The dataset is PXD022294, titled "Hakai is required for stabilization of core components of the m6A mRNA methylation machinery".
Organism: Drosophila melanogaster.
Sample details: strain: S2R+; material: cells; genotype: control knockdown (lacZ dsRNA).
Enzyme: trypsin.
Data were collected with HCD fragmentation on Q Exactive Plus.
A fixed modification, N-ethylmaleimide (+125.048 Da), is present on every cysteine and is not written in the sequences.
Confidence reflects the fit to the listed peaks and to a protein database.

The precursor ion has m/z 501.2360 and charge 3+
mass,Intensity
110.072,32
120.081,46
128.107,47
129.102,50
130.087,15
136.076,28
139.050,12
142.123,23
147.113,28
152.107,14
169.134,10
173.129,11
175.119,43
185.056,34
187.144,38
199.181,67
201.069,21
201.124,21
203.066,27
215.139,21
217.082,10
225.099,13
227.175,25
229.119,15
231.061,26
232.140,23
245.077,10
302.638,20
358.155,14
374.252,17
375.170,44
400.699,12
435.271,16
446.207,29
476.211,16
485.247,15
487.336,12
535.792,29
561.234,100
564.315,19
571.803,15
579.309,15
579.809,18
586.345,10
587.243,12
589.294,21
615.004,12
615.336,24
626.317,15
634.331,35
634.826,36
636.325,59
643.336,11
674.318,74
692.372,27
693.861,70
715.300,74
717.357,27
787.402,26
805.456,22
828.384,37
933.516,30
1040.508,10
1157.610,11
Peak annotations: y1 +K at 147.113, y2 +C at 375.170, y3 +A at 446.207, y4 +D at 561.234, y5 +L at 674.318, y6 +L at 787.402, y9++ +RAQ at 571.803, y10++ +E at 636.325, b2 +DD at 231.061, b5 +ERA at 587.243, b6 +Q at 715.300, b6++ at 358.155, b7 +L at 828.384, y1-H2O at 129.102, y1-NH3 at 130.087, a2 at 203.066, int. ERAQ at 485.247
Best match: DDERAQLLDACK (0.99)
Formula: C61H100N18O24S
Bond coverage: 9 of 11
Probable co-eluting peptide: LTQSHQLQEFLR, 3+, precursor 500.60. Ions: y1 at 175.119, b2 at 215.139, y3 at 435.271, y4 at 564.315, y5 at 692.372, y6 at 805.456, y7 at 933.516, y9 at 1157.610